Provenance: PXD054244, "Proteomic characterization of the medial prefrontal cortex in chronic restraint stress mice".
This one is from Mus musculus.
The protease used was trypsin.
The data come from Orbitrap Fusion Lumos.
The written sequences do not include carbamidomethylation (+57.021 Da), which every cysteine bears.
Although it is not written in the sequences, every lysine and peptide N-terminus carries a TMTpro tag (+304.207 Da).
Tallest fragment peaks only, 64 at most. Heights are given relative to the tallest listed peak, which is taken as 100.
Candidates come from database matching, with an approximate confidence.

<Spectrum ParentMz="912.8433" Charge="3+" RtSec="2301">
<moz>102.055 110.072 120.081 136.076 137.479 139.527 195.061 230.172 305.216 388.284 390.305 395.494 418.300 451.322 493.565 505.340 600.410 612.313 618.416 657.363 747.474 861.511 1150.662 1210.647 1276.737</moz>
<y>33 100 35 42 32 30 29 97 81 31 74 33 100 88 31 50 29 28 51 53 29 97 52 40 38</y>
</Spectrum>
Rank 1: ISLQDYEGLHYDKDK
Confidence in the match: 99%
Next best: none
Monoisotopic mass: 2735.4952 Da | Mass error: +4.7 ppm | Intensity explained: 63% | Cleavages seen: 7 of 14 | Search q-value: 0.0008 | From protein: Diacylglycerol kinase iota (Dgki, D3YWQ0) | Position in protein: 726-740 | Precursor neutral mass: 2735.508 Da | Residues the ladder does not order: Q4-D5, Y6-G8, L9-H10, Y11-D14
Explained peaks:
- y1, 451.322
- y5, 1276.737
- b1, 418.300
- b2, 505.340
- b3, 618.416
- b5, 861.511
- b8, 1210.647
- b3-H2O, 600.410
- a1, 390.305
- immonium E, 102.055
- immonium H, 110.072
- immonium Y, 136.076
- intact tag, 305.216